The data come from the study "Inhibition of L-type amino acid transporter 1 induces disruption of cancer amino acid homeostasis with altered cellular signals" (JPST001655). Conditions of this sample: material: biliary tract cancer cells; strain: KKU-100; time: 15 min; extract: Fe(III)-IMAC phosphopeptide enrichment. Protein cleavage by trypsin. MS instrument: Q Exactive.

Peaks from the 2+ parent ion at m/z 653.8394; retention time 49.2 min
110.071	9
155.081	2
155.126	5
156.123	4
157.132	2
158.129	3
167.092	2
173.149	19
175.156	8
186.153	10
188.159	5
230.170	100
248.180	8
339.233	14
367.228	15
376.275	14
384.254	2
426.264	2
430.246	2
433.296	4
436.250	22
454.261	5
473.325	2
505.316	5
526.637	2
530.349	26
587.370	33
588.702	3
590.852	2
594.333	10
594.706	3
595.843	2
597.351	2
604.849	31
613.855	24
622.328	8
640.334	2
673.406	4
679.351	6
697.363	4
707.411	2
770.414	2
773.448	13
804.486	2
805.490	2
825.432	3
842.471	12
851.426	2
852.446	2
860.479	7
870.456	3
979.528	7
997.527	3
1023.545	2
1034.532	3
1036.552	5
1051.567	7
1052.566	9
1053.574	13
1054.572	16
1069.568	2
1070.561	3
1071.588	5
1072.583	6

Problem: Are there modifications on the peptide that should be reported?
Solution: Yes, it bears a TMT 6/10/11-plex tag on the N-terminus, phosphorylation on S2 and a TMT 6/10/11-plex tag on K7.

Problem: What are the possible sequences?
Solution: (tmt)-HS(ph)WGPGK(tmt)
Match confidence: 0.99

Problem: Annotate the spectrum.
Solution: 230.170 cleaved tag, 587.370 y4, 604.849 precursor-H3PO4^2, 530.349 y3, 436.250 b2-H3PO4, 367.228 b1, 339.233 a1, 376.275 y1, 773.448 y5, 842.471 y6-H3PO4, 110.071 imm. H, 622.328 b3-H3PO4, 679.351 b4-H3PO4, 433.296 y2

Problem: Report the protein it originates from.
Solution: A-kinase anchor protein 13 (AKAP13, Q12802), residues 1564 to 1570.